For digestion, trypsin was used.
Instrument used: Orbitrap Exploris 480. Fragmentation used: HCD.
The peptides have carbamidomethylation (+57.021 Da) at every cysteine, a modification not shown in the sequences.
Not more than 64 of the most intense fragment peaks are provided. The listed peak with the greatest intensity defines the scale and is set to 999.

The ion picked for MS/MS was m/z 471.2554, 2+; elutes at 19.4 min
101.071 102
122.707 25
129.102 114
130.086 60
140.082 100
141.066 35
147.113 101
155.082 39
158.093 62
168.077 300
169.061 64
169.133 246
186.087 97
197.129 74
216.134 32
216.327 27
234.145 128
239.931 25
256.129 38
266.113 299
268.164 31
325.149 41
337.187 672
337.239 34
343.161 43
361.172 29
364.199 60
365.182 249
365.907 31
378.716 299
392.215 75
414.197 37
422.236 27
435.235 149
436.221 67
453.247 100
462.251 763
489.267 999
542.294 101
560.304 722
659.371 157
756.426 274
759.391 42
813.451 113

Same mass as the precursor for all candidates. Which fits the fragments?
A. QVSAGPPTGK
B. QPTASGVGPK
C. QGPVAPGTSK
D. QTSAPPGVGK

QGPVAPGTSK, candidate C. Matching the b and y ions to the spectrum gives 2 for A, 2 for B, 11 for C and 2 for D.

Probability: 0.99
Fragment matches: {"147.113": "y1 +K", "234.145": "y2 +S", "392.215": "y4 +GT", "489.267": "y5 +P", "560.304": "y6 +A", "659.371": "y7 +V", "756.426": "y8 +P", "378.716": "y8 2+", "813.451": "y9 +G", "186.087": "b2 +QG", "453.247": "b5 +PVA", "129.102": "y1-H2O", "130.086": "y1-NH3", "216.134": "y2-H2O", "542.294": "y6-H2O", "168.077": "b2-H2O", "169.061": "b2-NH3", "266.113": "b3-NH3", "364.199": "b4-H2O", "365.182": "b4-NH3", "435.235": "b5-H2O", "436.221": "b5-NH3", "101.071": "a1", "158.093": "a2", "462.251": "parent-H2O 2+", "155.082": "internal GP", "169.133": "internal PV-CO", "197.129": "internal PV", "256.129": "internal PGT", "268.164": "internal PVA", "343.161": "internal PGTS"}